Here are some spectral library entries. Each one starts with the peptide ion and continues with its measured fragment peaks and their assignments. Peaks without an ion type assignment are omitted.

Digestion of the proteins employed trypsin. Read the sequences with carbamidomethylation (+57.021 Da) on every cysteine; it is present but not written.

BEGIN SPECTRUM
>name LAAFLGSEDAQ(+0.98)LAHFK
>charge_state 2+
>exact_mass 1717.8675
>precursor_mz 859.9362
# | ProductMz | Relative intensity | annotation
1 | 1718.865 | 100 | prec
2 | 403.227 | 52 | b4
3 | 488.319 | 24 | a5
4 | 431.229 | 24 | y3
5 | 1534.741 | 22 | y14
6 | 1463.711 | 20 | y13
7 | 658.824 | 19 | y12^2+
8 | 256.159 | 14 | b3
9 | 516.310 | 13 | b5
10 | 502.270 | 13 | y4
11 | 602.278 | 13 | y11^2+
12 | 1605.785 | 12 | y15
13 | 1059.501 | 9 | y9
14 | 615.355 | 8 | y5
15 | 815.436 | 8 | y7
16 | 294.178 | 7 | y2
17 | 573.332 | 7 | b6
18 | 930.464 | 7 | y8
19 | 1203.567 | 6 | y11
20 | 1146.530 | 6 | y10
21 | 1316.646 | 6 | y12
22 | 771.403 | 6 | b8-18
23 | 786.887 | 5 | b15^2+
24 | 356.170 | 4 | internal AHF
25 | 316.110 | 4 | internal EDA
26 | 744.404 | 4 | y6
27 | 498.303 | 3 | b5-18
28 | 660.368 | 3 | b7
29 | 318.179 | 3 | internal FLG
30 | 886.417 | 2 | b9-18
31 | 713.350 | 2 | b14^2+
32 | 642.353 | 2 | b7-18
END SPECTRUM
Confidence: 99%